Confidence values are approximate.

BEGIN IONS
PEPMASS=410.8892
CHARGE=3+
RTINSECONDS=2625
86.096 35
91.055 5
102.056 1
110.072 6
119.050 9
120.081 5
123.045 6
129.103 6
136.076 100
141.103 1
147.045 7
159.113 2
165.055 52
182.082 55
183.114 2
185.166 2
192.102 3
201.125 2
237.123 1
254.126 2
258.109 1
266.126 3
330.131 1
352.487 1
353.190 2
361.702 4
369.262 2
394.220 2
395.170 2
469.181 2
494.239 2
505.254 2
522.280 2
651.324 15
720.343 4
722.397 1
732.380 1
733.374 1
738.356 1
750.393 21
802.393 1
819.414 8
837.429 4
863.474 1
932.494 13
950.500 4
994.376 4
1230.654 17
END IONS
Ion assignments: 182.082 y1 +Y | 837.429 y7 | 394.220 b3 +KQH | 522.280 b4 +Q | 651.324 b5 +E | 750.393 b6 +V | 863.474 b7 +I | 950.500 b8 +S | 505.254 b4-NH3 | 732.380 b6-H2O | 733.374 b6-NH3 | 932.494 b8-H2O | 722.397 a6 | 1230.654 parent | 183.114 IS-H2O internal | 201.125 IS internal | 258.109 QE internal | 266.126 QH internal | 395.170 HQE internal | 494.239 HQEV internal | 86.096 imm(L/I) | 102.056 imm(E) | 110.072 imm(H) | 136.076 imm(Y)
Match: KQHQEVISVY
Assignment confidence: confident, 99%
Modified residues: none
Formula: C55H87N15O17
Mass error: +4.3 ppm
Intensity explained: 69%
Cleavages seen: 7 of 9
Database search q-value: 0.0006
From protein: Ankycorbin (RAI14, Q9P0K7)
Protein positions: 937-946
Order not shown by the fragments: K1-H3

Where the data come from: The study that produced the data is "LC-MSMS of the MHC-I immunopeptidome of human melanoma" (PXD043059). The sample analysed here came from Homo sapiens. The sample: extract: MHC class I immunoprecipitated peptides. The samples were not digested with a protease. Measured on orbitrap.